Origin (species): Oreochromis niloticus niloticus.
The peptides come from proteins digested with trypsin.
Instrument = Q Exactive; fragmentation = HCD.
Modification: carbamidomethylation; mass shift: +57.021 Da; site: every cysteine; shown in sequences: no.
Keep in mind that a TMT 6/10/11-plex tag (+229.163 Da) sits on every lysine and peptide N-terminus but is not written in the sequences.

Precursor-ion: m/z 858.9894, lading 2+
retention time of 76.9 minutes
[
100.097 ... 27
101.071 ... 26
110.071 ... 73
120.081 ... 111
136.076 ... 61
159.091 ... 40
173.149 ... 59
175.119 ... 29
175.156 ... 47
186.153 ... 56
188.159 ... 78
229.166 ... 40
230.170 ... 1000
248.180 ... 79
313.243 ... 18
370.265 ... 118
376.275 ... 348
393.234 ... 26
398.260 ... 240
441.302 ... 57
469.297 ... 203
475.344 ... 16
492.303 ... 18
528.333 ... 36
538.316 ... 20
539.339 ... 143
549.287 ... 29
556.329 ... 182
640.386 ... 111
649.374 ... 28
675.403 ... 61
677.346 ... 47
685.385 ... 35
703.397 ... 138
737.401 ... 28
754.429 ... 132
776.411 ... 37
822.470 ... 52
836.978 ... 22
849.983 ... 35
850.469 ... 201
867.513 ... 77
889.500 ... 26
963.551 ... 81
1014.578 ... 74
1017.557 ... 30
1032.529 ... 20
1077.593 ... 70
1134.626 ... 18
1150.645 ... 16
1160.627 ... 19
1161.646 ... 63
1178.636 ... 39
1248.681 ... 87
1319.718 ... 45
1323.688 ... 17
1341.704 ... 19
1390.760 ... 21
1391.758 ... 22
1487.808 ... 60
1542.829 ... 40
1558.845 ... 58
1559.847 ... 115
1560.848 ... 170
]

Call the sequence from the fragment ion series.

Converting the precursor at m/z 858.9894 (2+) to neutral mass gives 1715.964 Da.

y series from the C-terminal end, starting value H2O + H+ (19.018):
y1 376.275: +357.257 = K(+229.16)
y2 539.339: +163.064 = Y
y3 640.386: +101.047 = T
y4 754.429: +114.043 = N
y5 867.513: +113.084 = L/I
y6 1014.578: +147.065 = F
y7 1161.646: +147.068 = F
y8 1248.681: +87.035 = S
y9 1319.718: +71.037 = A
y10 1390.760: +71.042 = A
Delta mass, final y ion to intact peptide (MH+): 326.21 = P with the terminal +229.16

b-ion ladder, read starting at the N-terminus, from a single proton (1.007):
b2 398.260: +397.253 = possibly A + P, after taking off the terminal +229.16
b3 469.297: +71.037 = A
b4 556.329: +87.032 = S
b5 703.397: +147.068 = F
b6 850.469: +147.072 = F
b7 963.551: +113.082 = L/I
b8 1077.593: +114.042 = N
b9 1178.636: +101.043 = T
b10 1341.704: +163.068 = Y
MH+ minus water minus the last b ion: 357.26 = K(+229.16)

The peptide comes out as PAASFFLNTYK, calculated mass 1715.965 Da. The ladders do not distinguish L from I.

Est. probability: 99%
What each peak is: cleaved tag at 230.17; y1+ at 376.28; b2+ at 398.26; b3+ at 469.30; b6+ at 850.47; b4+ at 556.33; y2+ at 539.34; b5+ at 703.40; y4+ at 754.43; a2+ at 370.27; imm(F) at 120.08; y3+ at 640.39; y8+ at 1248.68; b7+ at 963.55; y5+ at 867.51; y6+ at 1014.58; b8+ at 1077.59; y7+ at 1161.65; a5+ at 675.40; imm(Y) at 136.08; a3+ at 441.30; a6+ at 822.47; y9+ at 1319.72; b9+ at 1178.64; a4+ at 528.33; precursor-H2O++ at 849.98; b5-H2O+ at 685.39; y4-NH3+ at 737.40; y10+ isotope at 1391.76; y10+ at 1390.76; b4-H2O+ at 538.32; b10+ at 1341.70; b9-H2O+ at 1160.63; b10-H2O+ at 1323.69; a9+ at 1150.65